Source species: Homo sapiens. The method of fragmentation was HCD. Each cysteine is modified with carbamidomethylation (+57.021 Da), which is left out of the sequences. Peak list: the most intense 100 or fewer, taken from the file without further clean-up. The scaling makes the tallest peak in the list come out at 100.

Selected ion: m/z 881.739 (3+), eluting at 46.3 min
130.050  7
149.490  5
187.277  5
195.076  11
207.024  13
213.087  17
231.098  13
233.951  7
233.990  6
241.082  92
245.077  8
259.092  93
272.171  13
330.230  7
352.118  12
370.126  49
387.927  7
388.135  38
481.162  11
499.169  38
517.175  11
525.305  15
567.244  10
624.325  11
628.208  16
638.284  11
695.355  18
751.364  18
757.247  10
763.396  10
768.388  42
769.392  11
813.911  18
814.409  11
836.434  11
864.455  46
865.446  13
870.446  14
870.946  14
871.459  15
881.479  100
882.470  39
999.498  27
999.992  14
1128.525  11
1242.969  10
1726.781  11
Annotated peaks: b(2)+ 259.09; b(2)-H2O+ 241.08; b(3)-H2O+ 370.13; b(3)+ 388.14; b(4)-H2O+ 499.17; y(17)++ 999.50; y(14)++ 813.91; y(6)+ 695.36; b(5)-H2O+ 628.21; y(17)++ M+1 999.99; y(15)++ 870.45; y(15)++ M+1 870.95; y(2)+ 272.17; a(2)+ 231.10; y(19)++ 1128.53; b(4)+ 517.18; y(5)+ 624.33; y(14)++ M+1 814.41; b(6)-H2O+ 757.25; y(13)++ 763.40
Suggested sequence: EEEEEEEITVQFGHYVASHQPR
Certainty: good
Modified residues: none
Chemical formula: C114H167N31O42
Monoisotopic mass: 2642.1885 Da
Intensity explained: 53%
Bond coverage: 10 of 21
Source protein: Sarcoplasmic reticulum histidine-rich calcium-binding protein (HRC, P23327)
Residues: 376-397
Protein's organism: Homo sapiens
Measured neutral mass: 2642.195 Da